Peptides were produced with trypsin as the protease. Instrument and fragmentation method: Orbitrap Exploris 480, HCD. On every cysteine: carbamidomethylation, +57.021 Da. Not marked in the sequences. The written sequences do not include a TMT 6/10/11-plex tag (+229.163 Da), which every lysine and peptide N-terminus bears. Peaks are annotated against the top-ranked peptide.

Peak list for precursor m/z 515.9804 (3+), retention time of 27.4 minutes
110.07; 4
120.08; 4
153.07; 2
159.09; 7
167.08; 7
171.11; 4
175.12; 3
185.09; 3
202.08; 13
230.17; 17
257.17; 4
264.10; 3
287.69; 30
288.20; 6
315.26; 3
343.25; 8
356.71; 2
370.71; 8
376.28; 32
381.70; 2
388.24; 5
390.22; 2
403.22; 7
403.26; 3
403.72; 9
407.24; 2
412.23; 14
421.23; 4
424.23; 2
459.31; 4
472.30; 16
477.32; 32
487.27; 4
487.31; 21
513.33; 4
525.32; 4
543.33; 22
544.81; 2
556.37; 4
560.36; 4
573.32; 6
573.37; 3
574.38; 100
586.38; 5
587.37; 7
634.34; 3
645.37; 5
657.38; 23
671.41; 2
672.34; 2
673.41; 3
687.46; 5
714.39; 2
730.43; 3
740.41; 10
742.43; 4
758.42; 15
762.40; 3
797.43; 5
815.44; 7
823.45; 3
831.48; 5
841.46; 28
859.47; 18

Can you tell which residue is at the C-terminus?
Lysine, symbol K.

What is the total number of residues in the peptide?
A total of 10 residues.

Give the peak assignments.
{"y1 +K": 376.28, "y2 +T": 477.32, "y3 +P": 574.38, "y3++": 287.69, "y4 +I": 687.46, "b1 +I": 343.25, "b2 +E": 472.30, "b3 +A": 543.33, "b4 +N": 657.38, "b5 +T": 758.42, "b6 +T": 859.47, "y2-H2O": 459.31, "y3-H2O": 556.37, "b3-H2O": 525.32, "b5-H2O": 740.41, "b6-H2O": 841.46, "a1": 315.26, "a5": 730.43, "a6": 831.48, "cleaved tag": 230.17}

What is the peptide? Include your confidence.
IEANTTIPTK (confident)

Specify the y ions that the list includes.
y1, y2, y3 and y4.

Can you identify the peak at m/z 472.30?
The peak at m/z 472.30 is b2: the first 2 residues (IE), charge 1+.

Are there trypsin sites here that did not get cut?
No missed cleavages.